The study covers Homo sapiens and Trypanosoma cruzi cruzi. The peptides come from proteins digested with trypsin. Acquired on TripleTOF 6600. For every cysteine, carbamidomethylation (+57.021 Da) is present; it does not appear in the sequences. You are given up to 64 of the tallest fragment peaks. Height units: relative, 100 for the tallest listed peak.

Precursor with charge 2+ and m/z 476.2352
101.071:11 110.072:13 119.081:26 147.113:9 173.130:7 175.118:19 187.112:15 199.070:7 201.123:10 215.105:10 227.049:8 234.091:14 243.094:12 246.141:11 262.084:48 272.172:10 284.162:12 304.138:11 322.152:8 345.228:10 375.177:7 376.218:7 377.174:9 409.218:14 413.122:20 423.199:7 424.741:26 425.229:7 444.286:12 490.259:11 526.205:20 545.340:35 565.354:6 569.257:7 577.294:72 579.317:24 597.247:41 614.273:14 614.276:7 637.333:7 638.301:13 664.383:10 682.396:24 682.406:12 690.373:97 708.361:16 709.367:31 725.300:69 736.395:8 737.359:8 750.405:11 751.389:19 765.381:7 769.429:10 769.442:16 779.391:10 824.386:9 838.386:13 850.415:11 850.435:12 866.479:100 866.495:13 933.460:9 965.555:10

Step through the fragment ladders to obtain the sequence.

The precursor at m/z 476.2352, charge 2+, has a neutral mass of 950.456 Da.

y series from the C-terminal end, starting value H2O + H+ (19.018):
y1 175.118: +156.100 = R
y3 377.174: +202.056 = perhaps D + S (order unknown)
y4 490.259: +113.085 = L/I
y5 577.294: +87.035 = S
y6 690.373: +113.079 = L/I
y7 850.415: +160.042 = C(+57.02)
Between the last y ion and the whole peptide (MH+): 101.05 = T

b series (read from the N-terminus; start 1.007, a proton):
b2 262.084: +261.077 = perhaps C(+57.02) + T, or M(+15.99) + N (order unknown)
b3 375.177: +113.093 = L/I

Partial sequence: TCLSL[202.056]R. Any L could be I.

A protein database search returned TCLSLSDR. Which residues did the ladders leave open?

Gap 202.056 -> SD (202.059)
Its calculated mass is 950.449 Da, and the precursor gives 950.456.

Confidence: 0.90
Fragment matches: 175.118 [y1]; 234.091 [a2]; 262.084 [b2]; 375.177 [b3]; 377.174 [y3]; 490.259 [y4]; 577.294 [y5]; 690.373 [y6]; 850.415 [y7]